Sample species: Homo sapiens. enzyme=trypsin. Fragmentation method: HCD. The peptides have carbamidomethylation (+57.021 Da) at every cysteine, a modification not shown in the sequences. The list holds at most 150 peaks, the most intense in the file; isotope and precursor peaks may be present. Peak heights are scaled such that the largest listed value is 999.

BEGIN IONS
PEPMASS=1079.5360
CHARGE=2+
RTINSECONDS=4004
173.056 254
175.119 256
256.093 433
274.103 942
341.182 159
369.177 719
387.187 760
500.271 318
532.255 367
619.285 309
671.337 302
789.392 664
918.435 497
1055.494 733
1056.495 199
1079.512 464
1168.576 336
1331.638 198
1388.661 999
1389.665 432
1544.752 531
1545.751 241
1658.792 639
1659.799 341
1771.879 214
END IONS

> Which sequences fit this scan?
(+43.01)-ETLLNGVGYLHEGLSPMER, probability 99%

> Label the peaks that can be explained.
b1 = 173.06 | y1 = 175.12 | b2-18 = 256.09 | b2 = 274.10 | b3-18 = 369.18 | b3 = 387.19 | b4 = 500.27 | y4 = 532.26 | y5 = 619.29 | b6 = 671.34 | y7 = 789.39 | y8 = 918.44 | y9 = 1055.49 | y9 M+1 = 1056.50 | y10 = 1168.58 | y11 = 1331.64 | y12 = 1388.66 | y12 M+1 = 1389.67 | y14 = 1544.75 | y14 M+1 = 1545.75 | y15 = 1658.79 | y15 M+1 = 1659.80 | y16 = 1771.88

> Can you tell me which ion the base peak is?
The peak at m/z 1388.661 is the ion y12, which here means the last 12 residues (GYLHEGLSPMER), charge 1+.

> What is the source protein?
U5 small nuclear ribonucleoprotein 200 kDa helicase (SNRNP200, O75643), residues 1611 to 1629.

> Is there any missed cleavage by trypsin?
Missed sites: 0.